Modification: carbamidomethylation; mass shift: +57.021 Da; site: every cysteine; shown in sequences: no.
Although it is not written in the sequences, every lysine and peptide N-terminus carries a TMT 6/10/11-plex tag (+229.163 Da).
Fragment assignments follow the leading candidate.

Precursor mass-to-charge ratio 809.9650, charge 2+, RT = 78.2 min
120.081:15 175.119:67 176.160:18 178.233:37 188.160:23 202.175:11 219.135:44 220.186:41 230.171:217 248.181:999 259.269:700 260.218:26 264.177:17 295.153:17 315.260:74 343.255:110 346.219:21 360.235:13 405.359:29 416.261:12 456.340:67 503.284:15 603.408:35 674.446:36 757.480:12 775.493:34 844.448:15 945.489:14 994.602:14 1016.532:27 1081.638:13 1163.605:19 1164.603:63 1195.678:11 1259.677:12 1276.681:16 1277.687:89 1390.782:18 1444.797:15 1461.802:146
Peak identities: imm F 120.081, y1 175.119, intact tag 230.171, y2-17 295.153, a1 315.260, b1 343.255, b2 456.340, b3 603.408, b4 674.446, b5-18 757.480, b5 775.493, y7 844.448, y8 945.489, y9 1016.532, y10 1163.605, y11 1276.681
Assignment: IIFATFASNIHR (prob. 0.99)
Chemical formula: C73[13C]4H120N19[15N]O18
Calculated mass: 1617.9194 Da
Intensity explained: 24%
Cleavages seen: 6 of 11
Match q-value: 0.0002
Protein's organism: Bacillus subtilis
Precursor neutral mass: 1617.915 Da
Order not shown by the fragments: F6-H11

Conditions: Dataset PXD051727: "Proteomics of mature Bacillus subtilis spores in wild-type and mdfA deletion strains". The biological source of the sample is Bacillus subtilis PY79. Experimental condition: strain: PY79; material: mature spores; extract: high pH reversed-phase peptide fraction; fraction: 8. The sample was digested using trypsin. Source instrument: Orbitrap Fusion.